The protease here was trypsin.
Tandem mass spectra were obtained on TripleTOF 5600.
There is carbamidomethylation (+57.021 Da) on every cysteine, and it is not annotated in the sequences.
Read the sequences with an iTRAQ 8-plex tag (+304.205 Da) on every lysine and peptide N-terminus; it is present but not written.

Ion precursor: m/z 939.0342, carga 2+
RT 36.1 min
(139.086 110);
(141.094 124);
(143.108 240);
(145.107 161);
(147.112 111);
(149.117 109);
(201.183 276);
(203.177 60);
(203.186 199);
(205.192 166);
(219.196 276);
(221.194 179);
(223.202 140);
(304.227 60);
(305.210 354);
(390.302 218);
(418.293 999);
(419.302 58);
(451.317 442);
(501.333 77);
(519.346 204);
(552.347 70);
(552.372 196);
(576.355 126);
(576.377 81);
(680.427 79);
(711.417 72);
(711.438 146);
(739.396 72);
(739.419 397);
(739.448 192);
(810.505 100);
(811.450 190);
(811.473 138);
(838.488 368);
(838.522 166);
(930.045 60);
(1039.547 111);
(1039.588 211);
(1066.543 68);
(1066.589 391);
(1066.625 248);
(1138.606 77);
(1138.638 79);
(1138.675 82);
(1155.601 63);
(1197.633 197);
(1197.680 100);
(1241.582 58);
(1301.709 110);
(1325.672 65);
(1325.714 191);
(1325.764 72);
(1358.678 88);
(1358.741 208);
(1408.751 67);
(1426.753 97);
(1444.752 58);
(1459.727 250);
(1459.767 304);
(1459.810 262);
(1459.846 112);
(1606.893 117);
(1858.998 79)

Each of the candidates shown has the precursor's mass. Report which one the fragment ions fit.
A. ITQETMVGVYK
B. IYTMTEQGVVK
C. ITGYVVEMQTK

Answer: C
Counting the matched b and y ions gives 6 for A, 4 for B and 18 for C.

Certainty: 0.99
Fragment matches: [(305.210, "whole tag"), (390.302, "a1"), (418.293, "b1"), (451.317, "y1"), (501.333, "b2-H2O"), (519.346, "b2"), (552.372, "y2"), (576.355, "b3"), (680.427, "y3"), (711.438, "a4"), (739.419, "b4"), (810.505, "a5"), (811.473, "y4"), (838.488, "b5"), (930.045, "precursor-H2O^2"), (1039.588, "y6"), (1066.625, "b7"), (1138.638, "y7"), (1197.633, "b8"), (1301.709, "y8"), (1325.714, "b9"), (1358.741, "y9"), (1408.751, "b10-H2O"), (1426.753, "b10"), (1459.767, "y10")]